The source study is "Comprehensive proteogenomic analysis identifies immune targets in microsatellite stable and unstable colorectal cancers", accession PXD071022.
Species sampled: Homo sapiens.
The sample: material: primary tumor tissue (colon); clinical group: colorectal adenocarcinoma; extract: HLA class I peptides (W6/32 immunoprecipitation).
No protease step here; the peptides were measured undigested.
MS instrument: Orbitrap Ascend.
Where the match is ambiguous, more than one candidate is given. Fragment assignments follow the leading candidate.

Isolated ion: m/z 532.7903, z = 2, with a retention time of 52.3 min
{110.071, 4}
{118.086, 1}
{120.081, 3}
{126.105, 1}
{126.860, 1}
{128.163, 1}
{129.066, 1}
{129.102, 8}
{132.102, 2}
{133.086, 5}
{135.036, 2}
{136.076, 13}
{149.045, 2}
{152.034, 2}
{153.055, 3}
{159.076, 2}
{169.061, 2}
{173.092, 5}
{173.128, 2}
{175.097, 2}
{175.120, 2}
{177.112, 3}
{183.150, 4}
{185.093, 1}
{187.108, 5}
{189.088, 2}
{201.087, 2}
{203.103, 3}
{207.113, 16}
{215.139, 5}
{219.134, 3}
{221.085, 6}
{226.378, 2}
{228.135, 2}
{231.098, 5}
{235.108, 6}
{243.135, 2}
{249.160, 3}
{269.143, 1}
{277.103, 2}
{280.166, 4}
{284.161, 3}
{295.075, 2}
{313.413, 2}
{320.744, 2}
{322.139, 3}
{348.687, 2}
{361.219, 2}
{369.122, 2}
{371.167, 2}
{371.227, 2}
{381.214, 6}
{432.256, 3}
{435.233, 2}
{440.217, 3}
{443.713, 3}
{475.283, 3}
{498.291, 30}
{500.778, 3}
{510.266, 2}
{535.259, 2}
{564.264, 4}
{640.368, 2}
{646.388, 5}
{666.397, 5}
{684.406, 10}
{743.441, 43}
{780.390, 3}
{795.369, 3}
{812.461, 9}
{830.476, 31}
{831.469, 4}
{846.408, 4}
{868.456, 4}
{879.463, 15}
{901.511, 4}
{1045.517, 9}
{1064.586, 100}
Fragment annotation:
175.12  y1
361.22  y3
432.26  y4
646.39  y6
743.44  y7
830.48  y8
901.51  y9
235.11  b2
322.14  b3
812.46  y8-H2O
207.11  a2
136.08  imm Y
What it could be:
1. YASPITAVSR: almost certain, 99%
Modifications: none
Theoretical neutral mass: 1063.5662 Da
Share of listed intensity explained: 29%
Cleavages seen: 7 of 9
Protein's organism: Homo sapiens
Precursor neutral mass: 1063.566 Da
Order taken from the database: I5-T6, V8-S9